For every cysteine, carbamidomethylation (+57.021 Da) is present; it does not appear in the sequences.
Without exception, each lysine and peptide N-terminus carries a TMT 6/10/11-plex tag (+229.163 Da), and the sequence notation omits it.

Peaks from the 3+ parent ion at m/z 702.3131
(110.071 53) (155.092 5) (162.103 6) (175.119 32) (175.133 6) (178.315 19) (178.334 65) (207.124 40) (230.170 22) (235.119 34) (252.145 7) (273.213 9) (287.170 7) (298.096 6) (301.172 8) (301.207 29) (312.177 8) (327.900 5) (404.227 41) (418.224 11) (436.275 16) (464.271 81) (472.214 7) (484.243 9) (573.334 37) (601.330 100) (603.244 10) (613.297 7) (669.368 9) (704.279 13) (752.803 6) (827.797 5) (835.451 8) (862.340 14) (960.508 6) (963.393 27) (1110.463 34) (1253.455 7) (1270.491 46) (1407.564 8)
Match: AYHPHCFTCVMCHR (0.99)
Mods: only the fixed ones
Formula: C87[13C]4H134N27[15N]O22S4
Calculated monoisotopic mass: 2103.9215 Da
Explained intensity: 76%
Source protein: Lipoma-preferred partner (LPP, Q93052)
Precursor neutral mass: 2103.917 Da
Residues whose order the peaks leave open: C9-V10, M11-C12
Ions assigned: 175.119 y1 | 312.177 y2 | 603.244 y4 | 862.340 y6 | 963.393 y7 | 1110.463 y8 | 1270.491 y9 | 1407.564 y10 | 704.279 y10(2+) | 752.803 y11(2+) | 301.207 b1 | 464.271 b2 | 601.330 b3 | 301.172 b3(2+) | 418.224 b5(2+) | 1253.455 y9-17 | 613.297 b8-18(2+) | 273.213 a1 | 436.275 a2 | 573.334 a3 | 207.124 internal HP-28 | 235.119 internal HP | 298.096 internal HC | 110.071 immonium H | 230.170 cleaved tag

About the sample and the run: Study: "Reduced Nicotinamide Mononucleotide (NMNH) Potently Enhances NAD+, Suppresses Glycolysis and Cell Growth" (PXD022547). The sample analysed here came from Homo sapiens. The sample: material: cultured cells. Enzymatic digestion was performed using trypsin. Setup: Orbitrap Fusion Lumos, HCD.